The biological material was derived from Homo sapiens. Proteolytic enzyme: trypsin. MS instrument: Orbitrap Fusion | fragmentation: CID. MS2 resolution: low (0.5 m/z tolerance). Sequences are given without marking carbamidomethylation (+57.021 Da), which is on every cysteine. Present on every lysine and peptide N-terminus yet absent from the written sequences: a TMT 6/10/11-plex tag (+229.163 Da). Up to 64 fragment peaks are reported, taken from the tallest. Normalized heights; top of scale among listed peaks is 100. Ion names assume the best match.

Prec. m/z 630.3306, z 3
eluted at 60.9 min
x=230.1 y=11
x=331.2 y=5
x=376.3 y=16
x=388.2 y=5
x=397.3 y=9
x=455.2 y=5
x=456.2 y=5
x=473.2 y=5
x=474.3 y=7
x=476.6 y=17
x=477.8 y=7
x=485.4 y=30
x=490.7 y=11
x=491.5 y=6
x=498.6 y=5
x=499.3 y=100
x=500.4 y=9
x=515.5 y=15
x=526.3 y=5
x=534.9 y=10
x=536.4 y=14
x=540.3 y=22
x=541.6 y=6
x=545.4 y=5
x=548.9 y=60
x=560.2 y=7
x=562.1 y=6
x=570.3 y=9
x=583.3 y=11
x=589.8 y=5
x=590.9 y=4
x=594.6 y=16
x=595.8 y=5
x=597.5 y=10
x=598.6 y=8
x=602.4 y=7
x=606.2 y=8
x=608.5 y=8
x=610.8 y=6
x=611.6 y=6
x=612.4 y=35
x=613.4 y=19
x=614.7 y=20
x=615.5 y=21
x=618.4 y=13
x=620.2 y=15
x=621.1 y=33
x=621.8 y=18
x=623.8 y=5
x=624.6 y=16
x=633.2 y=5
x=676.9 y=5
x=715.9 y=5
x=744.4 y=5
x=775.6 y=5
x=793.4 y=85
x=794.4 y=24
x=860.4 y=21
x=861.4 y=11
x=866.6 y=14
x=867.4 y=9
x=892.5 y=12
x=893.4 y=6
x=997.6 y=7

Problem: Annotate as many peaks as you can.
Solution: y1 376.3, y2 536.4, y4 793.4, y4 2+ 397.3, y5 892.5, y6 2+ 515.5, y11 2+ 744.4, b1 331.2, b4 602.4, b7 860.4, b8 997.6, b8 2+ 499.3, b9 2+ 548.9, parent-H2O 3+ 624.6, y4 iso1 794.4, b7 iso1 861.4, y5 iso1 893.4

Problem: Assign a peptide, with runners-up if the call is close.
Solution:
1) TAVTSGNHVCPCK, 0.99

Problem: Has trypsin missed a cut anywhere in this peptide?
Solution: Count: 0.

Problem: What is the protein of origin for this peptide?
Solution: Zinc finger protein 292 (ZNF292, O60281), residues 2634 to 2646.

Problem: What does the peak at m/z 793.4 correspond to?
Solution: At m/z 793.4: y4, corresponding to the last 4 residues (CPCK), charge 1+.